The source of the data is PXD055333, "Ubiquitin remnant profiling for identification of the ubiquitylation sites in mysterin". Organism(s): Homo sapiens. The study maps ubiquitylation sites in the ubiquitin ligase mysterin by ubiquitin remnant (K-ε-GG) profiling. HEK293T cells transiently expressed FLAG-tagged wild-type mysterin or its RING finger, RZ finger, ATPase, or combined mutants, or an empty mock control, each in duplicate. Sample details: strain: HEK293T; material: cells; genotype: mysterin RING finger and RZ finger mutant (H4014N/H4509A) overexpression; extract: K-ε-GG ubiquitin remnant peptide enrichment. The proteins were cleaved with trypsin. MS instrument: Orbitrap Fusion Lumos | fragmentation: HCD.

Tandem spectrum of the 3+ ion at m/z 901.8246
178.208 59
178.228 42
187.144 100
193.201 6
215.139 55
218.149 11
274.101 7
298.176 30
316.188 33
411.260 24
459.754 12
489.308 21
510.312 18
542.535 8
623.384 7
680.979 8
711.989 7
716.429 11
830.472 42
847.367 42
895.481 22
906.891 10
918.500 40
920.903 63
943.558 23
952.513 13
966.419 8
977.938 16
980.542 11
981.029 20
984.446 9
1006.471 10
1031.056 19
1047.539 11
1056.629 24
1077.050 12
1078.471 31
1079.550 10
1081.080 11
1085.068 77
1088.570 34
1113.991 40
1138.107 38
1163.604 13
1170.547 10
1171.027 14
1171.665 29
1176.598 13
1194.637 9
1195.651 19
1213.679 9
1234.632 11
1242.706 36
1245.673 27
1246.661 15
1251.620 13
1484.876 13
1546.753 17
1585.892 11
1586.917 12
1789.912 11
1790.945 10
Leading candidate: TLTIVDTGIGM[Oxidation]TK[GG]ADLINNLGTIAK
Confidence in the match: possible
Other candidates: TLTLVDTGIGM[Oxidation]TK[GG]ADLINNLGTIAK - possible
Neutral mass: 2702.452 Da
Peak identities (best match): 187.14 a2 | 215.14 b2 | 830.47 y8 | 1138.11 y21 2+ | 1242.71 y12 | 1088.57 y20 2+ | 316.19 b3 | 298.18 b3-H2O | 1171.67 y11 | 411.26 b4-H2O | 1056.63 y10 | 943.56 y9 | 895.48 y16 2+ | 489.31 y5 | 1031.06 y19 2+ | 218.15 y2 | 716.43 y7 | 1585.89 y14 | 980.54 y18 2+ | 1079.55 y20-H2O 2+ | 1194.64 y22 2+ | 274.10 int(DTG)